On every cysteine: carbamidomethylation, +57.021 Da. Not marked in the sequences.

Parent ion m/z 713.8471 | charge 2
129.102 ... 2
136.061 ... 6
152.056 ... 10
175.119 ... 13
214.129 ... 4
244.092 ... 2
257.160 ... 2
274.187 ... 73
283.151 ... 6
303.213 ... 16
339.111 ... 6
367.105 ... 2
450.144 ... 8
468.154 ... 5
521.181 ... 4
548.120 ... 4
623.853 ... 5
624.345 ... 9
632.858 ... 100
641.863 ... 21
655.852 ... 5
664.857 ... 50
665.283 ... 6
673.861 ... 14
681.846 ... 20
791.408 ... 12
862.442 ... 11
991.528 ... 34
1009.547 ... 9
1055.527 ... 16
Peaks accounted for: 175.119 y1+, 274.187 y2+, 214.129 b2+, 665.283 b6+, 257.160 y2-NH3+, 283.151 b3-H3PO4+, 1055.527 b10-H3PO4+, 664.857 parent-H3PO4++, 681.846 parent-CH4SO++
Assignment: RGS(ph)NVALM(ox)LDVR - 90%
Molecular formula: C55H100N19O21PS | Theoretical neutral mass: 1425.6799 Da | Share of listed intensity explained: 40% | Backbone bonds with an ion: 4 of 11 | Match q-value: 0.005 | From protein: Tyrosine-protein phosphatase non-receptor type 7 (PTPN7, P35236) | Measured neutral mass: 1425.680 Da

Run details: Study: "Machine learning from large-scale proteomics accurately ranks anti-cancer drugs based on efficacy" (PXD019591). Origin (species): Homo sapiens. Sample conditions: material: cancer cell line. Proteolytic enzyme: trypsin. Acquisition instrument: Q Exactive Plus.